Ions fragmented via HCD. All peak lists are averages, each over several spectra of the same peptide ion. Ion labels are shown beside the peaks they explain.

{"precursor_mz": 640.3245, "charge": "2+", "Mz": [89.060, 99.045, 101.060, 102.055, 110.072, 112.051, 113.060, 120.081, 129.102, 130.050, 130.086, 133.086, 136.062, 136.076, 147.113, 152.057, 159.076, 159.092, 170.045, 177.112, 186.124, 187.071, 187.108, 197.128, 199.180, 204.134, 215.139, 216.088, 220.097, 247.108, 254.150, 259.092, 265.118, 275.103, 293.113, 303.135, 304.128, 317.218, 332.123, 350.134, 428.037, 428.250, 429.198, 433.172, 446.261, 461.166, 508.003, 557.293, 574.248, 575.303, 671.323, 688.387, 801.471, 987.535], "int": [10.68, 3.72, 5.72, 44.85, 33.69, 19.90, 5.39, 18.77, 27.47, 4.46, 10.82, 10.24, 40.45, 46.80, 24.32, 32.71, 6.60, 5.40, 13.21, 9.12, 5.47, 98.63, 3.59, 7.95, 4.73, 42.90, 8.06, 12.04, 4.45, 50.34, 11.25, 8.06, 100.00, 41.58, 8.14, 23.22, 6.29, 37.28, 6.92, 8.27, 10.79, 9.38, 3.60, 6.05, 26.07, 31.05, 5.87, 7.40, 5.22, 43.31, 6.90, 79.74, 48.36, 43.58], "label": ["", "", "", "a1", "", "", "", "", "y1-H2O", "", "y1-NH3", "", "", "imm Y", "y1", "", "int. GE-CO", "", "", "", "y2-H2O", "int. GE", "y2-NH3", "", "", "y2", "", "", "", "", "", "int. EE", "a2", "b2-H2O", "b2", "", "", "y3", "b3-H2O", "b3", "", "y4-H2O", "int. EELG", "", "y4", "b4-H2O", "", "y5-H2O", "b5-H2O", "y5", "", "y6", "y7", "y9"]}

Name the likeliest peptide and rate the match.
EYGEILEELGK
Posterior probability: 99%

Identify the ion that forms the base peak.
What appears at m/z 265.118 is a2, namely the first 2 residues (EY), charge 1+, minus CO.

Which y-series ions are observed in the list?
y1, y2, y3, y4, y5, y6, y7 and y9.